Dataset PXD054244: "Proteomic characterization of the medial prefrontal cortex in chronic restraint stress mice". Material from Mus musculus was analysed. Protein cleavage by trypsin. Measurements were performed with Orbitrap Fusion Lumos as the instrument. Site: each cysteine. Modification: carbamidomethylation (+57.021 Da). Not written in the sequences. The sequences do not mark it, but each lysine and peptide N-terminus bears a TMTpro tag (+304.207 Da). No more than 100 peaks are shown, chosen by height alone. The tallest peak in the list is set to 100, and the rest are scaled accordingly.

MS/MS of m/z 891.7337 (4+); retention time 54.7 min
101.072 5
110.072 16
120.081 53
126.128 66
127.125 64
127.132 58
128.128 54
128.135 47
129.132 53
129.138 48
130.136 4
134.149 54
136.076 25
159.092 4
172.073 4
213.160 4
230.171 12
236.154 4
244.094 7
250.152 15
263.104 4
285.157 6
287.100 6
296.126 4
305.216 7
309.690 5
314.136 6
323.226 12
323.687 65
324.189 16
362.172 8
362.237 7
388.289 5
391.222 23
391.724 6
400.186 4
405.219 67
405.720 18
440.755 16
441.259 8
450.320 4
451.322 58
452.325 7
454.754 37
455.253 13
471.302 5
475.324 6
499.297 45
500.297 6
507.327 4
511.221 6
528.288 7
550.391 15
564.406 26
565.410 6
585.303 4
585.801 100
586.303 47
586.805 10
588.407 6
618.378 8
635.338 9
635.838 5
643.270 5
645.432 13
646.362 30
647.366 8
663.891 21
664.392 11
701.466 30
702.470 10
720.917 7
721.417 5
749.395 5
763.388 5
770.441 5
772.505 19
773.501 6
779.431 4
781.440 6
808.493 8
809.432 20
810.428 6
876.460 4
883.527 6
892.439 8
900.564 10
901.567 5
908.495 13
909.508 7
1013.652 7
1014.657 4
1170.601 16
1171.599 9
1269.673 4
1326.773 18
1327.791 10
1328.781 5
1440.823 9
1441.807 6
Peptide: GHFYVFDVLDQDGNIVNPSEIQAHLK
Probability: 90%
Lower-ranked matches: none
Modifications: only the fixed ones; Molecular formula: C150[13C]14H249N37[15N]4O47; Theoretical neutral mass: 3562.8706 Da; Precursor mass error: +9.8 ppm; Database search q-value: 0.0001; From protein: Carnitine O-palmitoyltransferase 2, mitochondrial (Cpt2, P52825); Protein positions: 249-274; Organism: Mus musculus; Measured neutral mass: 3562.906 Da; Residues whose order the peaks leave open: L9-D10, Q11-I15, P18-E20
Ion assignments: 101.07 is imm(Q), 110.07 is imm(H), 120.08 is imm(F), 126.13 is reporter ion, 127.13 is reporter ion, 127.13 is reporter ion, 128.13 is reporter ion, 128.14 is reporter ion, 129.13 is reporter ion, 129.14 is reporter ion, 130.14 is reporter ion, 134.15 is reporter ion, 136.08 is imm(Y), 172.07 is int(GN), 213.16 is int(VL), 244.09 is int(DQ), 250.15 is b2++, 263.10 is int(FD), 285.16 is int(GNI), 287.10 is int(DGN), 296.13 is int(PSE-H2O), 305.22 is cleaved tag, 314.14 is int(PSE), 323.69 is b3++, 324.19 is b3++ iso1, 362.17 is int(VFD), 362.24 is b1, 400.19 is int(DGNI), 405.22 is b4++, 405.72 is b4++ iso1, 451.32 is y1, 452.33 is y1 iso1, 454.75 is b5++, 455.25 is b5++ iso1, 471.30 is a2, 499.30 is b2, 500.30 is b2 iso1, 507.33 is y6++, 528.29 is b6++, 564.41 is y2, 565.41 is y2 iso1, 585.80 is b7++, 586.30 is b7++ iso1, 586.81 is b7++ iso2, 618.38 is a3, 635.34 is b8++, 635.84 is b8++ iso1, 646.36 is b3, 647.37 is b3 iso1, 663.89 is y9++, 664.39 is y9++ iso1, 701.47 is y3, 702.47 is y3 iso1, 720.92 is y10++, 721.42 is y10++ iso1, 749.40 is b10++, 770.44 is y11++, 772.51 is y4, 773.50 is y4 iso1, 781.44 is a4, 809.43 is b4, 810.43 is b4 iso1, 883.53 is y5-NH3, 900.56 is y5, 901.57 is y5 iso1, 908.50 is b5, 1013.65 is y6, 1014.66 is y6 iso1, 1170.60 is b7, 1171.60 is b7 iso1, 1269.67 is b8, 1326.77 is y9, 1440.82 is y10